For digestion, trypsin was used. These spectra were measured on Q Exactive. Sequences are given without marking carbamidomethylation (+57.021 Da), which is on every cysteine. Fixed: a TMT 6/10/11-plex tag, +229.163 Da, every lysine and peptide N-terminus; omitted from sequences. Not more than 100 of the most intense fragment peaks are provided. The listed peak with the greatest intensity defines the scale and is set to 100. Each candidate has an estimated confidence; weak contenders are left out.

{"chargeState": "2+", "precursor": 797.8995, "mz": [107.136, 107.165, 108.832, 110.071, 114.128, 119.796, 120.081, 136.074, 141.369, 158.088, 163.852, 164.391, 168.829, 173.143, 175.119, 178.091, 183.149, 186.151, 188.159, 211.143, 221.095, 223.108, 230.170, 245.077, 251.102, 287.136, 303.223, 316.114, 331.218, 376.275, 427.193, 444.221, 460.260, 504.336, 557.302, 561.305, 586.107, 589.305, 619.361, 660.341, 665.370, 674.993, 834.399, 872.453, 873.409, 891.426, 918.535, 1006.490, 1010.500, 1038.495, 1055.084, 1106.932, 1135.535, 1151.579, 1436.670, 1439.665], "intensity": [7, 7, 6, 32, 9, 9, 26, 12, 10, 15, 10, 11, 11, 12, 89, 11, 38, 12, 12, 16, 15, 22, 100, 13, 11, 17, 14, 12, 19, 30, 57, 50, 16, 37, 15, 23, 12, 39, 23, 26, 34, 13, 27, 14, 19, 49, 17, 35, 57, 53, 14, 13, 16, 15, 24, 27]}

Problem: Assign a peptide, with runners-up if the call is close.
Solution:
#1 TEEASSGFLPGDR, probability 99%

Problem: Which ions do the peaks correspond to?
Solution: 120.081 (immonium F), 175.119 (y(1)+), 183.149 (internal-LP-CO), 211.143 (internal-LP), 230.170 (intact tag), 303.223 (a(1)+), 331.218 (b(1)+), 427.193 (y(4)-NH3+), 444.221 (y(4)+), 460.260 (b(2)+), 557.302 (y(5)+), 561.305 (a(3)+), 589.305 (b(3)+), 660.341 (b(4)+), 834.399 (b(6)+), 873.409 (b(7)-H2O+), 891.426 (b(7)+), 1006.490 (y(10)+), 1010.500 (a(8)+), 1038.495 (b(8)+), 1135.535 (y(11)+), 1151.579 (b(9)+)

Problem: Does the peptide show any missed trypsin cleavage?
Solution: The peptide contains none.

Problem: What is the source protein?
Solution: LIM domain only protein 7 (LMO7, Q8WWI1), residues 1406 to 1418.

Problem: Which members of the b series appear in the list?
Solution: b1, b2, b3, b4, b6, b7, b8 and b9.